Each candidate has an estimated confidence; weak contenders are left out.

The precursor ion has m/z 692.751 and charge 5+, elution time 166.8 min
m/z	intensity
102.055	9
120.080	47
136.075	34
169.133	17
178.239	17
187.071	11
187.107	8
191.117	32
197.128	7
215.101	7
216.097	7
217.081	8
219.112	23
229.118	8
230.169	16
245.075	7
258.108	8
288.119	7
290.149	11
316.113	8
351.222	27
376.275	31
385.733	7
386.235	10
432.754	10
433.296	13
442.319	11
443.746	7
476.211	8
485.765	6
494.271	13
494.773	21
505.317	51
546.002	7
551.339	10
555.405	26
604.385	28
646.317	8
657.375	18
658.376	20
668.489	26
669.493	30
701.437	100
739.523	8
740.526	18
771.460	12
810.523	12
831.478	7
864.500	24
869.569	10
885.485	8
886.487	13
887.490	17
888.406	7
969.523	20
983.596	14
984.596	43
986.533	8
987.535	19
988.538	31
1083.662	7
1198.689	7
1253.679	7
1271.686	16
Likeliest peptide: AFAADVANQLATDAVQIFGGSGFNTEYPVEK(tmt) [0.90]
Mods: a TMT 6/10/11-plex tag on K31 | Chemical formula: C153[13C]4H236N37[15N]O50 | Cleavages seen: 9 of 30 | Protein: Medium-chain specific acyl-CoA dehydrogenase, mitochondrial (ALDH1A3, A0ABI7Y1A1) | Protein positions: 419-449 | Organism: Felis catus | Precursor neutral mass: 3458.719 Da | Residues the ladder does not order: A1-F2, A4-D5, V6-A7, N8-E26
Fragment matches:
- imm E, 102.055
- imm F, 120.080
- imm Y, 136.075
- int. PV-CO, 169.133
- int. AD, 187.071
- int. DV-CO, 187.107
- a2, 191.117
- int. PV, 197.128
- int. DV, 215.101
- int. NT, 216.097
- int. TD, 217.081
- b2, 219.112
- int. VE, 229.118
- intact tag, 230.169
- int. AAD, 258.108
- int. ATD, 288.119
- b3, 290.149
- y4++, 351.222
- y1, 376.275
- y5++, 432.754
- b5, 476.211
- y2, 505.317
- y3, 604.385
- b7, 646.317
- y4, 701.437
- y5, 864.500

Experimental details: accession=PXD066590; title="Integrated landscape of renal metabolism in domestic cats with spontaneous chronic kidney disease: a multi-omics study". Organism: Felis catus. Experimental condition: material: kidney cortex. Digestion of the proteins employed trypsin. Acquisition was done on Orbitrap Fusion Lumos.